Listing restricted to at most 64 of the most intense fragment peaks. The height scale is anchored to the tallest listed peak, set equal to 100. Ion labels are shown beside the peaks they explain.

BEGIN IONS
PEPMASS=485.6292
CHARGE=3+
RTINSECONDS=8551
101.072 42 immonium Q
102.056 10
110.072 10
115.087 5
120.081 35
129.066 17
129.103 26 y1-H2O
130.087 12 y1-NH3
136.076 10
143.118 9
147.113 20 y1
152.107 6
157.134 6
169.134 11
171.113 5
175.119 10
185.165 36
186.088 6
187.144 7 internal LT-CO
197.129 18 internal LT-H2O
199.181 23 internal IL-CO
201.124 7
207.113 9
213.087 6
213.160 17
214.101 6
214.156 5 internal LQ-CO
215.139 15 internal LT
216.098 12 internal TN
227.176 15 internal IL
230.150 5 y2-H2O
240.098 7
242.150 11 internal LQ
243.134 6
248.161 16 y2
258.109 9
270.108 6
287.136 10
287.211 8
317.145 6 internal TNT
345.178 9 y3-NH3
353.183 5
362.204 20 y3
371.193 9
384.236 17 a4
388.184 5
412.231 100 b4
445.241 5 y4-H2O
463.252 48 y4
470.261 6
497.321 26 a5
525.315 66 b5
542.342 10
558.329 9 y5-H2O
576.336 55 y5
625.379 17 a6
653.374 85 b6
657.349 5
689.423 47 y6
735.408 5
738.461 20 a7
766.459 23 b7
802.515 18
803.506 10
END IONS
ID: RSPALQILLTNTK (confidence 99%)
Modifications: none
Formula: C64H115N19O19
Calculated mass: 1453.8617 Da
Order taken from the database: R1-A4

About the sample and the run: Sample species: Homo sapiens. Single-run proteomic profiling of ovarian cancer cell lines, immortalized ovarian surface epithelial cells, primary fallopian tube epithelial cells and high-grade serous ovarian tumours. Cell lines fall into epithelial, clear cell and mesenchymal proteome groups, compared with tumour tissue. Digestion enzyme: trypsin. Fragmentation | HCD.